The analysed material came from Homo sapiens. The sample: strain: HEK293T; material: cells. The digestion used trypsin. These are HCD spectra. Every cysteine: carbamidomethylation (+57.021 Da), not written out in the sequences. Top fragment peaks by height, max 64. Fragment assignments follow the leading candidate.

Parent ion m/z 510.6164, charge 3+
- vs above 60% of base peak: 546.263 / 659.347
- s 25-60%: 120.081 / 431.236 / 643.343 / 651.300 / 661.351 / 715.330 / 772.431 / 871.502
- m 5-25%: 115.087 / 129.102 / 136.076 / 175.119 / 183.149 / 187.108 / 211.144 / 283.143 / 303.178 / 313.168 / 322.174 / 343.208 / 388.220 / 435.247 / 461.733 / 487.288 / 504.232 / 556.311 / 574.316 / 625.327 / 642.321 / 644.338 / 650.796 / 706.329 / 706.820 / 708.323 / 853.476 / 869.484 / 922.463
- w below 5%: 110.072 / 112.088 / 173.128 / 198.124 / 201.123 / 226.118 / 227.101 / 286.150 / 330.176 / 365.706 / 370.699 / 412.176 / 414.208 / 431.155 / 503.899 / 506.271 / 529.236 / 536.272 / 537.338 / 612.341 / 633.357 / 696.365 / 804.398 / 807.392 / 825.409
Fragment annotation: 175.119 = y1 | 303.178 = y2 | 431.236 = y3 | 546.263 = y4 | 659.347 = y5 | 330.176 = y5++ | 772.431 = y6 | 869.484 = y7 | 435.247 = y7++ | 388.220 = b4 | 487.288 = b5 | 574.316 = b6 | 661.351 = b7 | 286.150 = y2-NH3 | 414.208 = y3-NH3 | 529.236 = y4-NH3 | 642.321 = y5-NH3 | 556.311 = b6-H2O | 643.343 = b7-H2O | 322.174 = b7-H2O++ | 370.699 = b8-H2O++ | 853.476 = b9-H2O | 633.357 = a7 | 183.149 = int. PL-CO | 187.108 = int. VS | 211.144 = int. PL | 112.088 = imm R-NH3
Best candidate: KTSAVSSPLLDQQR [0.99]
PTMs: none | Monoisotopic mass: 1528.8209 Da | Precursor mass error: +4.2 ppm | Matched intensity: 60% | Bond coverage: 10 of 13 | Protein: Zinc finger CCCH domain-containing protein 13 (ZC3H13, Q5T200) | Location: 236-249 | Protein's organism: Homo sapiens | Observed mass: 1528.827 Da | Order taken from the database: K1-A4